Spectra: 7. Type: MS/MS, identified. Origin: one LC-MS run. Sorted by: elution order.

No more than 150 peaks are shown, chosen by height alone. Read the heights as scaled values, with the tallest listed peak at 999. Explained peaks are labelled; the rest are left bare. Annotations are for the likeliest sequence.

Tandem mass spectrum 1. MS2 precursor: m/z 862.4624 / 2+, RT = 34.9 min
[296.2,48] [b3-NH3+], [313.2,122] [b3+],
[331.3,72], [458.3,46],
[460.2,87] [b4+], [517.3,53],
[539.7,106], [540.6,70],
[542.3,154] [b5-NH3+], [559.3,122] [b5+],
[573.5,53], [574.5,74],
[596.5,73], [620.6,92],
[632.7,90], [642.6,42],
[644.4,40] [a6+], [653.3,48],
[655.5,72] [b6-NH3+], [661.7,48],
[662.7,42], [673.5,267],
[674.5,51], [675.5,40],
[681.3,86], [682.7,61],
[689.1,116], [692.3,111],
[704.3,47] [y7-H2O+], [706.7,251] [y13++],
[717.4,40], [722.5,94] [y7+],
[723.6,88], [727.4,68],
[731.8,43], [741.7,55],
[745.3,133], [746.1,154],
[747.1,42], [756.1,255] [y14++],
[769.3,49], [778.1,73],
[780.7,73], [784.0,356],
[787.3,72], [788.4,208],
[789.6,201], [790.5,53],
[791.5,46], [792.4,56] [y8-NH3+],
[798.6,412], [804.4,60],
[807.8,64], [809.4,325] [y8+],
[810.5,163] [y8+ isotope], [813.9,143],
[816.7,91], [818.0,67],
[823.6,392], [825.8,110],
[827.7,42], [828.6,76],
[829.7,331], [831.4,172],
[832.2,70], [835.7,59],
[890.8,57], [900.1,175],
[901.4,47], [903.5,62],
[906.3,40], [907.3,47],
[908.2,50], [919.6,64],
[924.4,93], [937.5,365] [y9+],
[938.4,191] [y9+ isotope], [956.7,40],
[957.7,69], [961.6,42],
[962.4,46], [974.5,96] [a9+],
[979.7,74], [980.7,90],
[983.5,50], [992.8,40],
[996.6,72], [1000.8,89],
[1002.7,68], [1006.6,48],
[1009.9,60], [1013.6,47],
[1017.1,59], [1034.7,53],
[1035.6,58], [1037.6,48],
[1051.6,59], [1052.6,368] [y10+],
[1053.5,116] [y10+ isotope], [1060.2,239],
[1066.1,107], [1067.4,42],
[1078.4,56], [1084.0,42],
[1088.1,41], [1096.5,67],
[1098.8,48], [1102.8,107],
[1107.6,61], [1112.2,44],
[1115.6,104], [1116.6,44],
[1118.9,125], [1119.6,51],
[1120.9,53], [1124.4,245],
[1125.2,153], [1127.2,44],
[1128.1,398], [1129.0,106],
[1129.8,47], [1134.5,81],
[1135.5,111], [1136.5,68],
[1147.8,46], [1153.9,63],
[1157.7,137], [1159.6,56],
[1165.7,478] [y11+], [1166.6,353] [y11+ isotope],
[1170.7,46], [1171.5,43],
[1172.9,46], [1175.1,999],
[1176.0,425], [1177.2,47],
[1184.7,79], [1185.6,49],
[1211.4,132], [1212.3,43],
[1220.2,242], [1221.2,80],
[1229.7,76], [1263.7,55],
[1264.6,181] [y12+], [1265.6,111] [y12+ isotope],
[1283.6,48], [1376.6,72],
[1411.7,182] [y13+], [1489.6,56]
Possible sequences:
1. NVVFVIDKSGSMSGRK (0.99)
Calculated monoisotopic mass: 1722.9087 Da
Mass error: +0.9 ppm
Explained intensity: 25%
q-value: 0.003
From protein: Inter-alpha-trypsin inhibitor heavy chain H4 (ITIH4, Q14624)
Organism: Homo sapiens

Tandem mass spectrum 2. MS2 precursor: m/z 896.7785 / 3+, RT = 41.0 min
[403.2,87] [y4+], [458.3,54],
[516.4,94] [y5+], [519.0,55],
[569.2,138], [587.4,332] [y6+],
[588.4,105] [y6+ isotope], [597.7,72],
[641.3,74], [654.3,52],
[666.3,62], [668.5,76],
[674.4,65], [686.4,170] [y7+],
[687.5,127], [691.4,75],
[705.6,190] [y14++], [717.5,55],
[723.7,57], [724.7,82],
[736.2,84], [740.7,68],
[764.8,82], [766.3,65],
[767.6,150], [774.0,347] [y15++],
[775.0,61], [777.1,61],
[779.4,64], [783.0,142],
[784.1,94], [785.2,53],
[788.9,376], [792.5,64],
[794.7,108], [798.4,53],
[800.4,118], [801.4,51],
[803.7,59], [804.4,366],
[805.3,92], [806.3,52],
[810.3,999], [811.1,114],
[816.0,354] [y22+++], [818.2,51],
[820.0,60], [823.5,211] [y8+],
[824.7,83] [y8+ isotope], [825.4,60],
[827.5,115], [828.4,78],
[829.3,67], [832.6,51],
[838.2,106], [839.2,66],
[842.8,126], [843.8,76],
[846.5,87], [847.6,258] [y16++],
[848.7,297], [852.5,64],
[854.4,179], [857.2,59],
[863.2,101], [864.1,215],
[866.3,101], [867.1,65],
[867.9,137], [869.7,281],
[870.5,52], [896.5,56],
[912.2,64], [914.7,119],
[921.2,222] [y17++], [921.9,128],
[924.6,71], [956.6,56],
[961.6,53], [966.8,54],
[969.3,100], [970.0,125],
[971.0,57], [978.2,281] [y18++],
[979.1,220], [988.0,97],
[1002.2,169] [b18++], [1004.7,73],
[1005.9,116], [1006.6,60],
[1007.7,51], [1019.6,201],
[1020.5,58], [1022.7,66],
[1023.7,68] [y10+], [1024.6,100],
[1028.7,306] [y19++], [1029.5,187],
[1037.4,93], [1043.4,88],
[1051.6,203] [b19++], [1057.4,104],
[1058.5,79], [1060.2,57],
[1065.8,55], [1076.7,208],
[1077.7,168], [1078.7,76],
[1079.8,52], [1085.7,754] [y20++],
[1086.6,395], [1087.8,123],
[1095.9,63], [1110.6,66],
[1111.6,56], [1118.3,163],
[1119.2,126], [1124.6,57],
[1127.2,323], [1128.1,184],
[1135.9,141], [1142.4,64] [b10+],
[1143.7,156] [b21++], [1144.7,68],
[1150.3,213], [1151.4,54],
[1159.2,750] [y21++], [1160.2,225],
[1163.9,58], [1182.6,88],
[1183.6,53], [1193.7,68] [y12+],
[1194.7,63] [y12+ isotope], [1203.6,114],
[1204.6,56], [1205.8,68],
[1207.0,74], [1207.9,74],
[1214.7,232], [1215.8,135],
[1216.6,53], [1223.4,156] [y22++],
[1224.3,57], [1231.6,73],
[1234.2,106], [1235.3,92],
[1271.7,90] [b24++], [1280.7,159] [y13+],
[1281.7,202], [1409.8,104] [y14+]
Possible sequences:
1. SGVQM(ox)NTNFFHESGLEAHVALKAGK (0.99)
Calculated monoisotopic mass: 2687.3126 Da
Mass error: +0.4 ppm
Explained intensity: 30%
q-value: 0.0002
From protein: Apolipoprotein B-100 (APOB, P04114)
Organism: Homo sapiens

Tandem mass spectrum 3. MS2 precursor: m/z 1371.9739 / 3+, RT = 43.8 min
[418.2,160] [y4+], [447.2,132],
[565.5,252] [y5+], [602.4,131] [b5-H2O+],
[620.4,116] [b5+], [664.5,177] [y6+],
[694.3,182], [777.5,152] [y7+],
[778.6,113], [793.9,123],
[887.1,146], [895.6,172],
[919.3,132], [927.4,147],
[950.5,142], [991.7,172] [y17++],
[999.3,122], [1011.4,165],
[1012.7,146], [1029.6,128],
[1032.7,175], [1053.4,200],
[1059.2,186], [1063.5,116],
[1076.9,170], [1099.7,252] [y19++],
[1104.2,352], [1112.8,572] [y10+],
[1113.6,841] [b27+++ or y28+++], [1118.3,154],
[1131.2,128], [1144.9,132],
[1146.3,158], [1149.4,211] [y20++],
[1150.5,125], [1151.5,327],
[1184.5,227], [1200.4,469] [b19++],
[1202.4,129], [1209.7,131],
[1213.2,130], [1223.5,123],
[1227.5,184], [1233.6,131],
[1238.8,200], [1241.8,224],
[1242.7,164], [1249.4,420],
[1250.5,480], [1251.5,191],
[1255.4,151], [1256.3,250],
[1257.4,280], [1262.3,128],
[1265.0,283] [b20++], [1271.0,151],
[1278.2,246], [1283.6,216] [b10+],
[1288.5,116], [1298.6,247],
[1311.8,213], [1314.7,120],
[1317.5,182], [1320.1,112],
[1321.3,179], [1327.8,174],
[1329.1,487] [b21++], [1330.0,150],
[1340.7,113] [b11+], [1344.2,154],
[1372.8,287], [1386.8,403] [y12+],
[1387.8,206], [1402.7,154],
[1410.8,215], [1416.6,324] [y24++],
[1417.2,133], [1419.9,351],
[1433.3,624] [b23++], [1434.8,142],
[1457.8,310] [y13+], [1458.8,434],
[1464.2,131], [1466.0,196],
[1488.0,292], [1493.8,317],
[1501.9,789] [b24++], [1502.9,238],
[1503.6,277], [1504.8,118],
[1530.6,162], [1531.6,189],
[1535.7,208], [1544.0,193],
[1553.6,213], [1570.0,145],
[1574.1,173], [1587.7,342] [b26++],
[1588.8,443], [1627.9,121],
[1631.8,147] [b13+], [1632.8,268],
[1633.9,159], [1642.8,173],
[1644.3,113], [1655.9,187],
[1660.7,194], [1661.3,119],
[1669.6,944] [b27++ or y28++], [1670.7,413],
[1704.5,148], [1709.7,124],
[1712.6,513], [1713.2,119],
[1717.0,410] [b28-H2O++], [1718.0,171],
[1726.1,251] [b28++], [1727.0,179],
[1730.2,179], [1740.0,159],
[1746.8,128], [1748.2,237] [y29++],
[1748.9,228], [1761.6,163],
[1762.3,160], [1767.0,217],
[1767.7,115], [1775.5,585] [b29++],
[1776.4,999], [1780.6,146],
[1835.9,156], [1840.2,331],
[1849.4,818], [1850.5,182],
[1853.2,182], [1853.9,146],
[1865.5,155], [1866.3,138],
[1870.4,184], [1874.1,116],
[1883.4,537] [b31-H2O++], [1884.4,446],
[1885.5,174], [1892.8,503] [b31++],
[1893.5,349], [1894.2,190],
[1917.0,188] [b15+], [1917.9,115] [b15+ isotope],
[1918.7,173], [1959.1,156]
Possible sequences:
1. VNYKDRSPC(cam)YGYQWVSEEHEEAHHTAYLVFSPSK (0.90)
Calculated monoisotopic mass: 4112.8752 Da
Mass error: +6.0 ppm
Explained intensity: 32%
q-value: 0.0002
From protein: Alpha-2-macroglobulin (A2M, P01023)
Organism: Homo sapiens

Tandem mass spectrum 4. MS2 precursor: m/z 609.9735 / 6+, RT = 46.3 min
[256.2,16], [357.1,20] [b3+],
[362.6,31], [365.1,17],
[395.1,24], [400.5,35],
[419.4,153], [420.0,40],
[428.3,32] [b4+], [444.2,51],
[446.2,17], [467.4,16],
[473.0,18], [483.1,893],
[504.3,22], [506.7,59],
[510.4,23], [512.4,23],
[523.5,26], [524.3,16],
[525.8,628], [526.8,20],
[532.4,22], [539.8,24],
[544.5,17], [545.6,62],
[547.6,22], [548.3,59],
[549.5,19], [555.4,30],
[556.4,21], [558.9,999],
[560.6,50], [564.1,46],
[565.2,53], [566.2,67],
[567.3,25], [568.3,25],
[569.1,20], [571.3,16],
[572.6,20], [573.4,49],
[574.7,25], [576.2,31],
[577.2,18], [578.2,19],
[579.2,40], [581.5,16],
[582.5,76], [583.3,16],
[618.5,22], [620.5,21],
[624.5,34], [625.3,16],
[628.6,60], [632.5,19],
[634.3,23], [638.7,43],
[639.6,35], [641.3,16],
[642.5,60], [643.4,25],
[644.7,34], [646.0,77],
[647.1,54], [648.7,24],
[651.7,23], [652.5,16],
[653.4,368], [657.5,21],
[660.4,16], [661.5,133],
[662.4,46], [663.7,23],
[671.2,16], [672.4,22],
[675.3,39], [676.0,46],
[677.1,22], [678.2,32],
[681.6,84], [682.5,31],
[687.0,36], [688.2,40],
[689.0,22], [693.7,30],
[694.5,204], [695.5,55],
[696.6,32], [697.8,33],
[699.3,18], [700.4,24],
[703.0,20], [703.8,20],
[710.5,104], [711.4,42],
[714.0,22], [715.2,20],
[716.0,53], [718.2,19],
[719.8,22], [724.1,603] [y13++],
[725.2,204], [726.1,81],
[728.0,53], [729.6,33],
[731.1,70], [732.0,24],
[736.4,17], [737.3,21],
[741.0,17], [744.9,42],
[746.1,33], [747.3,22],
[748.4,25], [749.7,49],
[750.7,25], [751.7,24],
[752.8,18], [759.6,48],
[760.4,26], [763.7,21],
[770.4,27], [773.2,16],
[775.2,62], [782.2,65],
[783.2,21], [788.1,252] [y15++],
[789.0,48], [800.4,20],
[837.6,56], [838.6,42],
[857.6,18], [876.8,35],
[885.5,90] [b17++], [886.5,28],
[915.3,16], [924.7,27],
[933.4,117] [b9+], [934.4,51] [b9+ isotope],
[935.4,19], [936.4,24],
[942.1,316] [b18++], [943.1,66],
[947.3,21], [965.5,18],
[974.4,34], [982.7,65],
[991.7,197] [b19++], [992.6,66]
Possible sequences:
1. LGWAMTSADLNQDGHGDLVVGAPGYSRPGHIHIGR (0.99)
Calculated monoisotopic mass: 3653.7910 Da
Mass error: +1.7 ppm
Explained intensity: 17%
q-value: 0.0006
From protein: Phosphatidylinositol-glycan-specific phospholipase D (GPLD1, P80108)
Organism: Homo sapiens

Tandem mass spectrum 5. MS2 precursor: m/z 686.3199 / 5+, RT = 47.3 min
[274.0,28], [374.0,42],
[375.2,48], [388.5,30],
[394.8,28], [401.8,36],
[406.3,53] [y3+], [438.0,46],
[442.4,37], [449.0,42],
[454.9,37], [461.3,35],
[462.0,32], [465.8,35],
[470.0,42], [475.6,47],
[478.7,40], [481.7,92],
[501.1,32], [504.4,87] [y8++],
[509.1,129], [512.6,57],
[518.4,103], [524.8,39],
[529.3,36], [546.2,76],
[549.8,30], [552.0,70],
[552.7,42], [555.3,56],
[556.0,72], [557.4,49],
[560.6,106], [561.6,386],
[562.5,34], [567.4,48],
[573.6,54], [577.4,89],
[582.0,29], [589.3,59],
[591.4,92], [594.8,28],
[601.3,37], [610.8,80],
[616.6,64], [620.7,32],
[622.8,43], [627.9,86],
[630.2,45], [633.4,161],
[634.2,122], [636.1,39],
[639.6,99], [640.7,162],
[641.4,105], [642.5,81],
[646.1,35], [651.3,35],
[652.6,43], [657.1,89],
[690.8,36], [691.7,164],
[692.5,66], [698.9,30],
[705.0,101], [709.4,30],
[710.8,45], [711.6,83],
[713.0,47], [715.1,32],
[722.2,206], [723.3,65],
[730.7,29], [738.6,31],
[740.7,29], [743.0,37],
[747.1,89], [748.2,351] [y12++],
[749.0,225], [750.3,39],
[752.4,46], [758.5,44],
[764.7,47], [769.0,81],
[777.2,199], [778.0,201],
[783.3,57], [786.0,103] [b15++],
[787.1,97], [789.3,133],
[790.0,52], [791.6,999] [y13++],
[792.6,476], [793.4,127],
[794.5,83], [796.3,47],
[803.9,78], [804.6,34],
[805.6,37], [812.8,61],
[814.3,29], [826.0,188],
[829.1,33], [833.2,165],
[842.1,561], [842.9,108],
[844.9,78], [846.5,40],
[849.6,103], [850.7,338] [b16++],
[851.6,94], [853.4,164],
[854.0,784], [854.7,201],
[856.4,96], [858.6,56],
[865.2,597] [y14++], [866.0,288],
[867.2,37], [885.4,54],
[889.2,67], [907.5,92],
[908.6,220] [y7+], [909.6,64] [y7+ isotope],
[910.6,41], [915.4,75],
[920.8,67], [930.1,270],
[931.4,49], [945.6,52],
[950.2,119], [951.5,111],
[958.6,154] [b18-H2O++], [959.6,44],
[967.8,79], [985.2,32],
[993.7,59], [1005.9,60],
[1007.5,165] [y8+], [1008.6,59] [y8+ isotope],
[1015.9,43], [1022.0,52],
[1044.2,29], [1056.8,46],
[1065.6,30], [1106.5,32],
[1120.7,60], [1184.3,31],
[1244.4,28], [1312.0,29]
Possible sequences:
1. QSSFKADVQAHGEGQEFSITC(cam)LVDEEEMKK (0.99)
Calculated monoisotopic mass: 3426.5708 Da
Mass error: -2.2 ppm
Explained intensity: 21%
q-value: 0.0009
From protein: Inter-alpha-trypsin inhibitor heavy chain H1 (ITIH1, P19827)
Organism: Homo sapiens

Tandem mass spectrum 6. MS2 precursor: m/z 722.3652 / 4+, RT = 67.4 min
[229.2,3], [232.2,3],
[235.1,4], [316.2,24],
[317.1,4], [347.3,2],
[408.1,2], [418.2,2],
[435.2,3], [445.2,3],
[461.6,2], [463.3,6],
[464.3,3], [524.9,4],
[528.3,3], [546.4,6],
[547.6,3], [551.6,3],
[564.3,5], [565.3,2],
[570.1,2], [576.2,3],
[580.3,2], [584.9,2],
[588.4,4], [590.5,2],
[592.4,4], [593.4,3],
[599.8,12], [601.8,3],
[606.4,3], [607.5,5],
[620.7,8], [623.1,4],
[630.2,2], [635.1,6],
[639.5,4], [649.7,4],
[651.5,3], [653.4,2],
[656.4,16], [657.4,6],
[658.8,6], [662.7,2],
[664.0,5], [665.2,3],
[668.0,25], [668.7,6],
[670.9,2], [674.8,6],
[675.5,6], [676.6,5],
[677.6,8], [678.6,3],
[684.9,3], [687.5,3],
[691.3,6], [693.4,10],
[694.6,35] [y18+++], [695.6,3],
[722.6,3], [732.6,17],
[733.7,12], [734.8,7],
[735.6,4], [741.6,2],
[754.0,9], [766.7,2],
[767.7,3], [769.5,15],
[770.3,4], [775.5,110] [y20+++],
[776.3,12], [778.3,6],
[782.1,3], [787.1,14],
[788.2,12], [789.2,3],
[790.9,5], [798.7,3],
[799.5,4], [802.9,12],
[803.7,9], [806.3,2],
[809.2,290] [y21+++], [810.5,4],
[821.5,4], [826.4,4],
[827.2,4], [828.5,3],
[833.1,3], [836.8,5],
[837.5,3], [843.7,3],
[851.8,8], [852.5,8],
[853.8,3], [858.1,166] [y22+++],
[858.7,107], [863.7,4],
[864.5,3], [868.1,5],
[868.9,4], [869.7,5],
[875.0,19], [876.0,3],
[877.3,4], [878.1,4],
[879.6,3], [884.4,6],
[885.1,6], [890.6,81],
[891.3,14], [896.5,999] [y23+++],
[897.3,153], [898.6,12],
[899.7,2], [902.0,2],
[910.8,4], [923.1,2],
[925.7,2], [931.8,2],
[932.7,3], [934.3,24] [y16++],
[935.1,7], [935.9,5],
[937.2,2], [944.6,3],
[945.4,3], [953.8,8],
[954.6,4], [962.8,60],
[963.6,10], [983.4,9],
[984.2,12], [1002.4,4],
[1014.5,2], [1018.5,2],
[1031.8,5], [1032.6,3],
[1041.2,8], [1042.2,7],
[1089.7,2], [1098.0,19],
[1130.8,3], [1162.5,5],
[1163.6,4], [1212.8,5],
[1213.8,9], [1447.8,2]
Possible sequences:
1. SLDFTELDVAAEKIDRFM(ox)QAVTGWK (0.90)
Calculated monoisotopic mass: 2885.4269 Da
Mass error: +1.6 ppm
Explained intensity: 58%
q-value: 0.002
From protein: Angiotensinogen (AGT, P01019)
Organism: Homo sapiens

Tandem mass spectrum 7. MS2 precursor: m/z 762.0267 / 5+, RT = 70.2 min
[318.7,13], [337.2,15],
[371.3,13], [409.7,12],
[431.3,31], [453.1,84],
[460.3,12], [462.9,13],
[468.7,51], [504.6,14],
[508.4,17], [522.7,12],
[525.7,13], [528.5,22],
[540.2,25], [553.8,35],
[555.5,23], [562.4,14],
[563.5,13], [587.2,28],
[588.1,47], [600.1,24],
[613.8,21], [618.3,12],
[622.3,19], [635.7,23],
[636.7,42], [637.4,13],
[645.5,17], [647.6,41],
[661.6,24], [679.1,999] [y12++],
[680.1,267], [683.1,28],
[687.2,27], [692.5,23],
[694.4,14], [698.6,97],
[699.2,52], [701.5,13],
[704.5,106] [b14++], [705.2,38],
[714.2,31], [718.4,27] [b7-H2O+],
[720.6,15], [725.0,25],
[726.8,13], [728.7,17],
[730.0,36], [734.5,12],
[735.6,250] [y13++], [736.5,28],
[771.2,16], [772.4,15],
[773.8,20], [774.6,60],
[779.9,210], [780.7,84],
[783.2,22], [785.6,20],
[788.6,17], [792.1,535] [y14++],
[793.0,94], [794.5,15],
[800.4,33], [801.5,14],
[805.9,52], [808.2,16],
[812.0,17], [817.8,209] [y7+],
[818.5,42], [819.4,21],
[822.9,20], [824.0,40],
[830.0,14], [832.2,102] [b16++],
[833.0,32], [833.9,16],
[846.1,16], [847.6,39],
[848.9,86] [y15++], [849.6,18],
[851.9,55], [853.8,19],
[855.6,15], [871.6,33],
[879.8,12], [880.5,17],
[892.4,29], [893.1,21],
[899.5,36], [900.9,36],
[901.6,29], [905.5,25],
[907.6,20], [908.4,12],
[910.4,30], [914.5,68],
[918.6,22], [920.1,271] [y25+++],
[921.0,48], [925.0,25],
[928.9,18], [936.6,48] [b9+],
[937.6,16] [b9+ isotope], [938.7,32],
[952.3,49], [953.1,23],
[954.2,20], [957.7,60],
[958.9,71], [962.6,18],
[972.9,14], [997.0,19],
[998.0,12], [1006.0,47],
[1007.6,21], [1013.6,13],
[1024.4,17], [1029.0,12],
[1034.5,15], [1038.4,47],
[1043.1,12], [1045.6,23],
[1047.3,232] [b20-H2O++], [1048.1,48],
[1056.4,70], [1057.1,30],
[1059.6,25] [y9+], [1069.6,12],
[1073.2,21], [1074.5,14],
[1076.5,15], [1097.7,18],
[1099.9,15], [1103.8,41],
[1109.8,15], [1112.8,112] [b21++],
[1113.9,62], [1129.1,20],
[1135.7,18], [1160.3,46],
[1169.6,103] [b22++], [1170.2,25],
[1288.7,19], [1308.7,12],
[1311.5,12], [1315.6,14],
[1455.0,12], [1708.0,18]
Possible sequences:
1. AVSM(ox)PSFSILGSDVRVPSYTLILPSLELPVLHVPR (0.99)
Calculated monoisotopic mass: 3805.0852 Da
Mass error: +3.1 ppm
Explained intensity: 43%
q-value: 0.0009
From protein: Apolipoprotein B-100 (APOB, P04114)
Organism: Homo sapiens

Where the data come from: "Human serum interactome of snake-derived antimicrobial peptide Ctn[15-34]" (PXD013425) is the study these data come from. Organism: Homo sapiens. Digested with trypsin. These are CID spectra acquired on LTQ Orbitrap Velos. Fragment tolerance: 0.5 m/z.